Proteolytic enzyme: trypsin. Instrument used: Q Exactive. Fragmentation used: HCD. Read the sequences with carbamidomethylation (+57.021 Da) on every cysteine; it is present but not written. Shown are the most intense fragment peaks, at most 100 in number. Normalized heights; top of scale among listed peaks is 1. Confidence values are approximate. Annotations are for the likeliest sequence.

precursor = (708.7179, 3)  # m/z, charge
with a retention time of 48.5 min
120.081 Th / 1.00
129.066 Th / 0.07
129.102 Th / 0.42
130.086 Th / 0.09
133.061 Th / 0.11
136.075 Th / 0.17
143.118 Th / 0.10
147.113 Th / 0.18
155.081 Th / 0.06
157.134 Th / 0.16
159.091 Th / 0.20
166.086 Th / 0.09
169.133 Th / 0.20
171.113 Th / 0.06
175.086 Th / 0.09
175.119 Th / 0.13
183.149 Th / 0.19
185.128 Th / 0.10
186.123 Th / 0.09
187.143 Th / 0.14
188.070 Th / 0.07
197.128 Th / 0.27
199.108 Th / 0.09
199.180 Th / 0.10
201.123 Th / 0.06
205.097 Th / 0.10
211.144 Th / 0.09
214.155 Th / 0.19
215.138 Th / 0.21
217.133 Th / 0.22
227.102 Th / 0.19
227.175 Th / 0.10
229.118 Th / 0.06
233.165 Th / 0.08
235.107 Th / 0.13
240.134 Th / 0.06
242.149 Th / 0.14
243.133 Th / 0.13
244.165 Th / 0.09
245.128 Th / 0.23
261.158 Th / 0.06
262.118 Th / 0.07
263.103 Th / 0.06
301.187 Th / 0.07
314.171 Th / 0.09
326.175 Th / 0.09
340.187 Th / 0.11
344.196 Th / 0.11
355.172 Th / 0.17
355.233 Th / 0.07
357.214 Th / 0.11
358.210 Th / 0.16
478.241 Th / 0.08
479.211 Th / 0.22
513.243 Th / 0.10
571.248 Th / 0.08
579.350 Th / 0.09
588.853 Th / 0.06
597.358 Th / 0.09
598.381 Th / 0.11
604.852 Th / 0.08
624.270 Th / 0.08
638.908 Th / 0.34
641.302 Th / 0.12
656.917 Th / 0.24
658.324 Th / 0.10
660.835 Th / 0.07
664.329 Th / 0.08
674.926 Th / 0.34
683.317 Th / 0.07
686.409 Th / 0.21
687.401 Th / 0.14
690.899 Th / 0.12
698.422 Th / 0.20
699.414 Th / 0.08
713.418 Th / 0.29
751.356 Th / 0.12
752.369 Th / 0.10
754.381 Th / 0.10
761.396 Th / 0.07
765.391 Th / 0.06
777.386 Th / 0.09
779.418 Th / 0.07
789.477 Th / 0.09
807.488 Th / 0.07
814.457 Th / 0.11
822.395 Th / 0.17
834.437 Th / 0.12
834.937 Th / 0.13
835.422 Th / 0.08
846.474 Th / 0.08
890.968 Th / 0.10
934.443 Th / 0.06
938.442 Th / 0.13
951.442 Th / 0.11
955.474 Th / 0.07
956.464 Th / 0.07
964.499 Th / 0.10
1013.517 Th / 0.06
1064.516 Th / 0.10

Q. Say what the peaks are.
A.
120.08	imm F
166.09	y1
169.13	a2
197.13	b2
235.11	y2-H2O
314.17	int LEA
344.20	b3
358.21	int PFL
479.21	y4
660.84	y12(2+)
664.33	y6
687.40	b12(2+)
751.36	y7
814.46	b15-H2O(2+)
822.40	y8
834.44	y15(2+)
834.94	y15(2+) 13C
890.97	y16(2+)
951.44	y9
964.50	y17(2+)
1064.52	y10

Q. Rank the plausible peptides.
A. VPFLFTVKQLEASGKPESF [confident, 99%]